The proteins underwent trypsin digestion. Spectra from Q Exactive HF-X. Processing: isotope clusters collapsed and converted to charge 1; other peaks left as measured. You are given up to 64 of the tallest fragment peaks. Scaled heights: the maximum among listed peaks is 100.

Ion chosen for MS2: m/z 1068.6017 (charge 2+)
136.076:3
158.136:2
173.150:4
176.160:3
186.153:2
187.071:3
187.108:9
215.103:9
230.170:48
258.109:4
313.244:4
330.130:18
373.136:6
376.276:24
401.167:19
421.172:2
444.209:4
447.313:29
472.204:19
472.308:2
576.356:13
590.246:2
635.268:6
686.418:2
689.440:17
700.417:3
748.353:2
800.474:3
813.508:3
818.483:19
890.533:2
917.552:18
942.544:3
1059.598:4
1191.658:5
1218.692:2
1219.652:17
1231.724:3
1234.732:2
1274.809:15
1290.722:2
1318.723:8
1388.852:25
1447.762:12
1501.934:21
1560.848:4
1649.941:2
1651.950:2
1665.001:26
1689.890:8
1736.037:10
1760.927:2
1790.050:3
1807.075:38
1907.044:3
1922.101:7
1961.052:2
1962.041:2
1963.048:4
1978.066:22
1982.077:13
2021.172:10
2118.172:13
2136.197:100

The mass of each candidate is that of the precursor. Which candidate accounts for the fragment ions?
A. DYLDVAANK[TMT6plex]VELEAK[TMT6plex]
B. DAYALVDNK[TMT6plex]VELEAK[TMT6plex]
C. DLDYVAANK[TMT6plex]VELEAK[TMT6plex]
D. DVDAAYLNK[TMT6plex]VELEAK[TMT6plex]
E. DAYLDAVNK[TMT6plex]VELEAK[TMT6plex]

Option D: DVDAAYLNK[TMT6plex]VELEAK[TMT6plex]. Matched fragment ions of the b and y series: 16 for A, 18 for B, 16 for C, 26 for D and 17 for E.

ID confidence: almost certain, 99%
Annotated peaks: [(136.076, "imm. Y"), (187.071, "internal-DA"), (187.108, "a2"), (215.103, "b2"), (230.170, "cleaved tag"), (258.109, "internal-DAA"), (330.130, "b3"), (376.276, "y1"), (401.167, "b4"), (421.172, "internal-DAAY"), (444.209, "a5"), (447.313, "y2"), (472.204, "b5"), (472.308, "internal-NK[TMT6plex]"), (576.356, "y3"), (635.268, "b6"), (686.418, "y8-NH3^2"), (689.440, "y4"), (700.417, "internal-NK[TMT6plex]VE"), (748.353, "b7"), (800.474, "y5-H2O"), (818.483, "y5"), (917.552, "y6"), (1059.598, "precursor-H2O^2"), (1191.658, "a9"), (1219.652, "b9"), (1274.809, "y7"), (1290.722, "a10"), (1318.723, "b10"), (1388.852, "y8"), (1447.762, "b11"), (1501.934, "y9"), (1560.848, "b12"), (1665.001, "y10"), (1689.890, "b13"), (1736.037, "y11"), (1760.927, "b14"), (1790.050, "y12-NH3"), (1807.075, "y12"), (1922.101, "y13"), (2021.172, "y14"), (2136.197, "precursor")]